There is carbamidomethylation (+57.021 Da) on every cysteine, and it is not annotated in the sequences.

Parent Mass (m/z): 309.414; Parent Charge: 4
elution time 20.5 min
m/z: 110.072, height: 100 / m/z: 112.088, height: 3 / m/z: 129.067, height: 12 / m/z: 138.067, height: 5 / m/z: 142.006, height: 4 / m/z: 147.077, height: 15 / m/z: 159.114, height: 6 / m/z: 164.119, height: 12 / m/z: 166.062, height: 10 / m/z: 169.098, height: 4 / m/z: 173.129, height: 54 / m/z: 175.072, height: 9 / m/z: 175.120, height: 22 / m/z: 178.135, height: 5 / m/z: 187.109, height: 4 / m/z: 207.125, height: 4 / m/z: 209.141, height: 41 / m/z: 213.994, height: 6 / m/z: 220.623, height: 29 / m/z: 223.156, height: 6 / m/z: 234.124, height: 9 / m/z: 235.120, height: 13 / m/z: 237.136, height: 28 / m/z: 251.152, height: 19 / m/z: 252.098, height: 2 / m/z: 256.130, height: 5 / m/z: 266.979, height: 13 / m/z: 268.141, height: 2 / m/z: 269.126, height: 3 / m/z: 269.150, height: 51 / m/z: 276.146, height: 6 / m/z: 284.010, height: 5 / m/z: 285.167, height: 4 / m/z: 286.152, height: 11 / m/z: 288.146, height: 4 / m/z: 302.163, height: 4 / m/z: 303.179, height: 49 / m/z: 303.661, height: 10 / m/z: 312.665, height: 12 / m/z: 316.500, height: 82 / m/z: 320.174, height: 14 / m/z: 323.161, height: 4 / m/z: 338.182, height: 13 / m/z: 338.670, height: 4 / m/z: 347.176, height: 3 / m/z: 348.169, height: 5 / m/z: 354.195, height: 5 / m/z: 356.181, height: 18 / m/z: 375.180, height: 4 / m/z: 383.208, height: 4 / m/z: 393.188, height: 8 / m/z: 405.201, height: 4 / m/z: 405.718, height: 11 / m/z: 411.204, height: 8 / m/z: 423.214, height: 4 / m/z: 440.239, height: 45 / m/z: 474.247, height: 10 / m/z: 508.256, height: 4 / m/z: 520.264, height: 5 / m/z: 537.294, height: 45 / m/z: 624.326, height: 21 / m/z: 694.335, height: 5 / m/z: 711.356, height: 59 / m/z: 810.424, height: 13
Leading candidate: SSLHVSSPHQR
Confidence: very strong, 99%
Could also be: none
Mods: none | Cleavages seen: 10 of 10 | Protein match: Popeye domain-containing protein 1 (POPDC1, Q8NE79) | Location: 317-327 | Protein's organism: Homo sapiens | Neutral mass: 1233.627 Da
Ions assigned: 175.12 is y1 | 303.18 is y2 | 440.24 is y3 | 220.62 is y3++ | 537.29 is y4 | 269.15 is y4++ | 624.33 is y5 | 312.67 is y5++ | 711.36 is y6 | 356.18 is y6++ | 810.42 is y7 | 405.72 is y7++ | 474.25 is y8++ | 316.50 is y8+++ | 354.20 is y9+++ | 383.21 is y10+++ | 175.07 is b2 | 285.17 is y2-H2O | 286.15 is y2-NH3 | 423.21 is y3-NH3 | 520.26 is y4-NH3 | 303.66 is y5-H2O++ | 694.34 is y6-NH3 | 347.18 is y6-H2O++ | 147.08 is a2 | 159.11 is int VS-CO | 169.10 is int VS-H2O | 187.11 is int VS | 207.13 is int PH-CO | 209.14 is int HV-CO | 223.16 is int LH-CO | 235.12 is int PH | 237.14 is int HV | 251.15 is int LH | 320.17 is int SLH-H2O | 338.18 is int SLH | 411.20 is int HVSS | 110.07 is H immonium | 112.09 is R-NH3 immonium

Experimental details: The biological source of the sample is Homo sapiens. Fragmented by HCD.